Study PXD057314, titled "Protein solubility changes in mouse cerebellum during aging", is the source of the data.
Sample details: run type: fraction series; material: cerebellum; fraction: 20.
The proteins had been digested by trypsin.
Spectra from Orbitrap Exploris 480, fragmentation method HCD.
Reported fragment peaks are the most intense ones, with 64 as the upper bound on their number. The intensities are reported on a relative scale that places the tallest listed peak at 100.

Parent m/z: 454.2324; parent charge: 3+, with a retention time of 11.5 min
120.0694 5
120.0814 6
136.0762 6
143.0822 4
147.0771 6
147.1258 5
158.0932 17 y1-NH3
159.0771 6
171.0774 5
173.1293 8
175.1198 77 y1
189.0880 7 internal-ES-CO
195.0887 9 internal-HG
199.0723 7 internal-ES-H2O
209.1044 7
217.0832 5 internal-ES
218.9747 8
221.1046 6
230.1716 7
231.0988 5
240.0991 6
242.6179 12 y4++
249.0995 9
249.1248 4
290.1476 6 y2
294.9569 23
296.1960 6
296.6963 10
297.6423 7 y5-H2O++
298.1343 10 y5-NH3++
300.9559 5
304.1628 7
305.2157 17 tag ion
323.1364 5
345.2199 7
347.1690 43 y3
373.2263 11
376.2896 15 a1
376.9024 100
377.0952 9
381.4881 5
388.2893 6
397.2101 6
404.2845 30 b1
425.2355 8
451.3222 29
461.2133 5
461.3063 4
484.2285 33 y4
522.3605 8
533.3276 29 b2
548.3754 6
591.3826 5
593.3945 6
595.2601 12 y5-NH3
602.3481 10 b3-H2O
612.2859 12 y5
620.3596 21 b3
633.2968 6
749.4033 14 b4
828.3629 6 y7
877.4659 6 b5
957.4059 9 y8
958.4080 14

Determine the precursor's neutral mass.
1359.675 Da, i.e. (m/z − 1.00728) × 3.

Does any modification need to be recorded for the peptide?
Yes. Modification list: a TMTpro tag on the N-terminus.

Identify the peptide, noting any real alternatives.
[TMTpro]-VESEQHGDR
Chance of being right: 99%